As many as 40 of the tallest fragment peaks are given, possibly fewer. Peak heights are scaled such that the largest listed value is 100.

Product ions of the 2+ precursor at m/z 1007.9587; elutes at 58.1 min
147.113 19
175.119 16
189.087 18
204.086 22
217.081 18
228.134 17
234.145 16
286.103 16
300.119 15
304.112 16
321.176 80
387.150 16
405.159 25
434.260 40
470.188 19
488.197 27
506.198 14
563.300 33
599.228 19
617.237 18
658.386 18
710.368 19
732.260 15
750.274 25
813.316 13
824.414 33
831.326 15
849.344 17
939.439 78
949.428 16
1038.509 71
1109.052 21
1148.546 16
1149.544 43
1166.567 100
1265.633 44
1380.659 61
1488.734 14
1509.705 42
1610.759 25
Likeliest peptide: STDTTEDVQVDNFEISSK (confidence 0.99)
PTMs: none
Elemental formula: C83H131N21O37
Share of listed intensity explained: 82%
Neutral mass: 2013.903 Da
Fragment assignments:
147.113 y1 +K
234.145 y2 +S
321.176 y3 +S
434.260 y4 +I
563.300 y5 +E
710.368 y6 +F
824.414 y7 +N
939.439 y8 +D
1038.509 y9 +V
1166.567 y10 +Q
1265.633 y11 +V
1380.659 y12 +D
1509.705 y13 +E
1610.759 y14 +T
189.087 b2 +ST
304.112 b3 +D
405.159 b4 +T
750.274 b7 +TED
849.344 b8 +V
1148.546 y10-H2O
1149.544 y10-NH3
286.103 b3-H2O
387.150 b4-H2O
488.197 b5-H2O
617.237 b6-H2O
732.260 b7-H2O
217.081 internal-TD
228.134 internal-VQ

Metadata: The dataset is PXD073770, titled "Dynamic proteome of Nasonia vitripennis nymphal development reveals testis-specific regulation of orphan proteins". Material from Nasonia vitripennis was analysed. The proteins were cleaved with trypsin. The experiment used Q Exactive HF as its mass spectrometer.